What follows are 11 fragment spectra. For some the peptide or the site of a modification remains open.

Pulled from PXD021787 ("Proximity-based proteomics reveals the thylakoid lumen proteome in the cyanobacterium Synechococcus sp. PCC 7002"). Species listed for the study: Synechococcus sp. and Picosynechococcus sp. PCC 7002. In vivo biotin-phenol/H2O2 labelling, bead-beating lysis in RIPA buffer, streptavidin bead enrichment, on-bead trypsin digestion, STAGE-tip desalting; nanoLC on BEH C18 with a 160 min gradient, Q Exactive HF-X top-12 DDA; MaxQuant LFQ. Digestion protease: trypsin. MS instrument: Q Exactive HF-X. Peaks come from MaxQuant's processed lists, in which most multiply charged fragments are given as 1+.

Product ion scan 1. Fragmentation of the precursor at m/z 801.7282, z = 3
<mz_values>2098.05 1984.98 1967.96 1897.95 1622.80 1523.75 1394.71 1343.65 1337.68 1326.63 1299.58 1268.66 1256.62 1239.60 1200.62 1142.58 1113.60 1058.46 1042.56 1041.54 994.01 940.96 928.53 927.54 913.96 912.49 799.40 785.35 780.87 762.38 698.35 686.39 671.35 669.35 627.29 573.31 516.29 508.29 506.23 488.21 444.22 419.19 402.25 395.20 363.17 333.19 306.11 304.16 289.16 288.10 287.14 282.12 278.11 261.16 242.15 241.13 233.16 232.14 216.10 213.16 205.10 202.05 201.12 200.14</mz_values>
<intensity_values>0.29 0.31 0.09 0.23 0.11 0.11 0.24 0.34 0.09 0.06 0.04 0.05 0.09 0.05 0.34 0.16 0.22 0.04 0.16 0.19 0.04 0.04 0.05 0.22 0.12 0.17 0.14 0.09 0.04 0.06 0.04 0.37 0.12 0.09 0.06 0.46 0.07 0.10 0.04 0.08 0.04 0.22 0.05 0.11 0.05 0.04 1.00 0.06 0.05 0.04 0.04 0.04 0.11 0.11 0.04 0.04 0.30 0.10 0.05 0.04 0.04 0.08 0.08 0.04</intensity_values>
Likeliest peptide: SW(diox)LSAGFVEGHSADQIIGNLNR
Posterior probability: 85%
Lower-ranked matches: something unlisted (15%)
Fragment annotation: y2 289.16 | y3 402.25 | y4 516.29 | y5 573.31 | y6 686.39 | y8 927.54 | y9 1042.56 | y10 1113.60 | y11 1200.62 | y12 1337.68 | y12²⁺ 669.35 | y13 1394.71 | y14 1523.75 | y14²⁺ 762.38 | y15 1622.80 | y17²⁺ 913.96 | y18 1897.95 | y19 1984.98 | y20 2098.05 | b2 306.11 | b3 419.19 | b4 506.23 | y18-NH3²⁺ 940.96 | y19-NH3 1967.96 | b2-H2O 288.10 | b4-H2O 488.21 | a2 278.11 | internal-LS 201.12 | internal-GF 205.10 | internal-SAG 216.10 | internal-QI 242.15 | internal-GHS 282.12 | internal-GFV 304.16 | internal-SAGF 363.17

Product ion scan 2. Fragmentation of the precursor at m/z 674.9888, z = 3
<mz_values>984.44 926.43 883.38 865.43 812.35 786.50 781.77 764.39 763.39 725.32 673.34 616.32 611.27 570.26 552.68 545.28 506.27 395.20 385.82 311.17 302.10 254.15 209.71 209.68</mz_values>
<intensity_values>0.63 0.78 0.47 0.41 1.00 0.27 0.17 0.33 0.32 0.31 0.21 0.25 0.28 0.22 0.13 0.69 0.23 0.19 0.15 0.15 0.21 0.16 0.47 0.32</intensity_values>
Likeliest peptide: SVVHM(ox)IADGITASNTDRGY
Posterior probability: 85%
Lower-ranked matches: something unlisted (15%)
Fragment annotation: y3 395.20 | y5 611.27 | y6 725.32 | y7 812.35 | y8 883.38 | y9 984.44 | b5 570.26 | b9 926.43 | b5-CH4SO 506.27

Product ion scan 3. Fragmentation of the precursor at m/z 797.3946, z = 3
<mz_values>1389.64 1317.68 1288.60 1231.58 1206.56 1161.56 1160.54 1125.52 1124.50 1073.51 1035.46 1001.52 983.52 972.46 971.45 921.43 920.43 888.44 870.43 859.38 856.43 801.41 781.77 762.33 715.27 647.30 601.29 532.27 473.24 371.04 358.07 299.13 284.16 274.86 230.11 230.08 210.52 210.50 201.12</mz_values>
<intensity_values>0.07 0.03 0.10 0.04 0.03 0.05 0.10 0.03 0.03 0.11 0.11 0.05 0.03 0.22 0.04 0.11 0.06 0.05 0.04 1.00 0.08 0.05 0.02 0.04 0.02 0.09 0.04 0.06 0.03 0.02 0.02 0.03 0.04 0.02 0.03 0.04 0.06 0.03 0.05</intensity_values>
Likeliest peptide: GTGKEQSISITGASTLPN(deam)EEVDR
Posterior probability: 98%
Fragment annotation: y5 647.30 | y6 762.33 | y7 859.38 | y8 972.46 | y9 1073.51 | y10 1160.54 | y11 1231.58 | y12 1288.60 | y13 1389.64 | b5 473.24 | b6 601.29 | b8 801.41 | b9 888.44 | b10 1001.52 | b14 1317.68 | b9-H2O 870.43 | b10-H2O 983.52 | internal-SI 201.12 | internal-TGA 230.11

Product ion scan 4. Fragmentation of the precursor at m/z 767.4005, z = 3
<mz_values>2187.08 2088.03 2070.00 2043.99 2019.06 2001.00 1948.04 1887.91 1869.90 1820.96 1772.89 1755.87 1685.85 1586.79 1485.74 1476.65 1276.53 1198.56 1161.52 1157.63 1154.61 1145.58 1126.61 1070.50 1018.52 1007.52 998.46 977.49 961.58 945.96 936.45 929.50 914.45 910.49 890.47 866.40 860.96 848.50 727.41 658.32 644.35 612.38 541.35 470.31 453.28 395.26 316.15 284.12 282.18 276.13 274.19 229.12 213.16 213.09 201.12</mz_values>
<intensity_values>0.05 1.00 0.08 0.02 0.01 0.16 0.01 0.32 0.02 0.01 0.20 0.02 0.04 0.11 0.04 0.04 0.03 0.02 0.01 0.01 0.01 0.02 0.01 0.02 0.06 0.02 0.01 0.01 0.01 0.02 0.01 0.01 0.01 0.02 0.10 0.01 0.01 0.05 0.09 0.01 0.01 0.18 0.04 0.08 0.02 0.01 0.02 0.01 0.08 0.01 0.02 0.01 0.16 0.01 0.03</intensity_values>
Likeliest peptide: unassigned

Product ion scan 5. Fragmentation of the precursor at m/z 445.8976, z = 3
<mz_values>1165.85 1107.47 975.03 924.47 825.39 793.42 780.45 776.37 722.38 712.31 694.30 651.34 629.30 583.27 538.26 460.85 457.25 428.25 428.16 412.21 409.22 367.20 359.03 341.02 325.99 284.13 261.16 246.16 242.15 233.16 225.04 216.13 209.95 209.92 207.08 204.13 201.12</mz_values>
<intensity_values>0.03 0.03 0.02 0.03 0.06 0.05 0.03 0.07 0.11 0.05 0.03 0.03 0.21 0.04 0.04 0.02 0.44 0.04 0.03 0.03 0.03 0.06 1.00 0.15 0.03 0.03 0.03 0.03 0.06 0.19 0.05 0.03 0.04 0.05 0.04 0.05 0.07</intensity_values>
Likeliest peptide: PADKVLESEYGK
Posterior probability: 90%
Fragment annotation: y2 204.13 | y3 367.20 | y5 583.27 | y6 712.31 | y7 825.39 | y8 924.47 | b3 284.13 | b4 412.21 | y6-H2O 694.30

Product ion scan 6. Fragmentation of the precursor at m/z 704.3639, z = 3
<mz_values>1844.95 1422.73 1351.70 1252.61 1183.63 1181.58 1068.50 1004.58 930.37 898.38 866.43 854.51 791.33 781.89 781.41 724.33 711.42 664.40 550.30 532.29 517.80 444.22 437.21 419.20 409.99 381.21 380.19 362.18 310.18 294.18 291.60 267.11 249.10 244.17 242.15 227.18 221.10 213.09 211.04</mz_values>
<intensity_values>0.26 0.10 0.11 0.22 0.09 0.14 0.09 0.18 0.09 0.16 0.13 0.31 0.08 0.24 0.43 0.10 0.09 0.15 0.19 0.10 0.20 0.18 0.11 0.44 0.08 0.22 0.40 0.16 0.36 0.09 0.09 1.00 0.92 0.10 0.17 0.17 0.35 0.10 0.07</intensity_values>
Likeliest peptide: EHLGLPDAEDVRN(deam)GLIAYK
Posterior probability: 90%
Fragment annotation: y2 310.18 | y3 381.21 | y6 664.40 | y9²⁺ 517.80 | y14²⁺ 781.41 | y16²⁺ 866.43 | y17 1844.95 | b2 267.11 | b3 380.19 | b4 437.21 | b5 550.30 | b13²⁺ 724.33 | b2-H2O 249.10 | b3-H2O 362.18 | b4-H2O 419.20 | b5-H2O 532.29 | internal-PD 213.09 | internal-LI 227.18

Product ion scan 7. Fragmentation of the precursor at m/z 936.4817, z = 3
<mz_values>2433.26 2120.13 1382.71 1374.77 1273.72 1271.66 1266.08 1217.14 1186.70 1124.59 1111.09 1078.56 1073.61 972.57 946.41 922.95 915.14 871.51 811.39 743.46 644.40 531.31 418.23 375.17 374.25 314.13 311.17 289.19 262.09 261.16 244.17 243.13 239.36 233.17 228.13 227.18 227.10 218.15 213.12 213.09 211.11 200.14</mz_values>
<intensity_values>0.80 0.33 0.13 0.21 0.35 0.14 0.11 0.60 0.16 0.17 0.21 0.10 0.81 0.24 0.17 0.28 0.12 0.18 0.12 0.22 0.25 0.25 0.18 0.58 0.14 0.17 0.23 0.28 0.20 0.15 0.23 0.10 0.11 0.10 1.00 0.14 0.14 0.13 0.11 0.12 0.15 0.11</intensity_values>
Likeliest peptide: LNM(ox)PDTPVIEGDITSITTQVILEAAK + a sodium ion in place of a proton (+21.982 Da) (site open)
Posterior probability: 90%
Fragment annotation: y2 218.15 | y3 289.19 | y4 418.23 | y5 531.31 | y6 644.40 | y7 743.46 | y8 871.51 | y9 972.57 | y10 1073.61 | y11 1186.70 | y12 1273.72 | y13 1374.77 | y20 2120.13 | y21²⁺ 1111.09 | y23 2433.26 | y23²⁺ 1217.14 | b2 228.13 | b3 375.17 | b2-NH3 211.11 | b3-CH4SO 311.17 | a2 200.14 | prec-CH4SO³⁺ 915.14 | internal-PD 213.09 | internal-IL 227.18 | internal-LE 243.13 | internal-NM(ox) 262.09 | internal-PDT 314.13

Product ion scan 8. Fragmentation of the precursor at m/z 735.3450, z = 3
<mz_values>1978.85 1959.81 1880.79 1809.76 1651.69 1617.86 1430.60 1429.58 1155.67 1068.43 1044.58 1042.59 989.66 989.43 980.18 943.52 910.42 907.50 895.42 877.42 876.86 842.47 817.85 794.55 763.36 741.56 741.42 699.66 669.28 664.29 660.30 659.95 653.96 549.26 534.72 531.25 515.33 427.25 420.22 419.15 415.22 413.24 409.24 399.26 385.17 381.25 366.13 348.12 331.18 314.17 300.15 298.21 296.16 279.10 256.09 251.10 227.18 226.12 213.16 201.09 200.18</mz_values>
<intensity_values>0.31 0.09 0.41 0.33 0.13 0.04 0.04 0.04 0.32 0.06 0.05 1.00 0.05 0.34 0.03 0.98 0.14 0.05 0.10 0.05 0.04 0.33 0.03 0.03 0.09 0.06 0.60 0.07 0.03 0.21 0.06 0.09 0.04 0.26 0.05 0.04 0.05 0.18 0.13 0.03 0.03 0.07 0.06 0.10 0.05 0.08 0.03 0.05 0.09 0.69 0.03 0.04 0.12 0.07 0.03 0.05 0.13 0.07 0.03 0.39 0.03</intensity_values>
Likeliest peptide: LIPAGTGFASQNDFVDEGTSR and a sodium ion in place of a proton (+21.982 Da), position not fixed by the fragments
Posterior probability: 90%
Fragment annotation: y4 420.22 | y5 549.26 | y6 664.29 | y7 763.36 | y8 910.42 | y15 1651.69 | y16²⁺ 876.86 | y17 1809.76 | y18 1880.79 | y19²⁺ 989.43 | y19³⁺ 659.95 | b2 227.18 | y5-H2O 531.25 | y13-H2O 1429.58 | y13-NH3 1430.60 | y15-NH3²⁺ 817.85 | y19-H2O 1959.81 | internal-PAG 226.12

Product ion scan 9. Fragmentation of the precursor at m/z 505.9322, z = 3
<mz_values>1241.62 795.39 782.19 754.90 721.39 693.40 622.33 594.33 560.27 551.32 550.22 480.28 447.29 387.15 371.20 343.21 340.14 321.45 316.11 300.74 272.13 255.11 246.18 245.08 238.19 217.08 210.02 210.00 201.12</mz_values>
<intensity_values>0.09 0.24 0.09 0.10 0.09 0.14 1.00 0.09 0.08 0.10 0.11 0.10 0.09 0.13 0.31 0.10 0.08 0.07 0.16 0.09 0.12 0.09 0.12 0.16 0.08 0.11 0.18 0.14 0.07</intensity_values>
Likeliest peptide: DRVPPGVDQ(deam)AAYVK
Posterior probability: 90%
Fragment annotation: y2 246.18 | y4 480.28 | y5 551.32 | y7 795.39 | b2 272.13 | b3 371.20 | b6 622.33 | b7 721.39 | b2-NH3 255.11 | a3 343.21 | a6 594.33 | a7 693.40 | internal-DQ(deam)-CO 217.08 | internal-DQ(deam) 245.08 | internal-DQ(deam)A 316.11 | internal-DQ(deam)AA 387.15

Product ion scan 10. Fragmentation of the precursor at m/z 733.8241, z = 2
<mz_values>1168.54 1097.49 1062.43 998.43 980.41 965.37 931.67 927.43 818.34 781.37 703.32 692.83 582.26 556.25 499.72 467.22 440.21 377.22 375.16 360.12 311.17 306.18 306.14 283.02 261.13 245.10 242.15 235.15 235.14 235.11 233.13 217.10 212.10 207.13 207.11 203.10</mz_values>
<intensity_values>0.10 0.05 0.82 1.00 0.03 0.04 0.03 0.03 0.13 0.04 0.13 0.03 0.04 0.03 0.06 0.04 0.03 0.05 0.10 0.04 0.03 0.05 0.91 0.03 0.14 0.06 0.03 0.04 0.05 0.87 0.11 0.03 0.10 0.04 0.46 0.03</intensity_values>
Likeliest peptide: AYAVPM(ox)DFYW(diox)R
Posterior probability: 85%
Lower-ranked matches: something unlisted (15%)
Fragment annotation: y3 556.25 | y4 703.32 | y5 818.34 | y6 965.37 | y7 1062.43 | b2 235.11 | b3 306.14 | y7-CH4SO 998.43 | a2 207.11 | internal-PM(ox)-CO 217.10 | internal-PM(ox) 245.10 | internal-PM(ox)D 360.12

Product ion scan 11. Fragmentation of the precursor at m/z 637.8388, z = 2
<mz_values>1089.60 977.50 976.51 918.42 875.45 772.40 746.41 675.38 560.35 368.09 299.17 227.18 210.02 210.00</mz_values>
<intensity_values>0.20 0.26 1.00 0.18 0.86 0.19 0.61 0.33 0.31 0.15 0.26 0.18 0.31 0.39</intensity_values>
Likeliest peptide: ANLTEADLSGKR
Posterior probability: 99%
Fragment annotation: y5 560.35 | y6 675.38 | y7 746.41 | y8 875.45 | y9 976.51 | y10 1089.60 | b3 299.17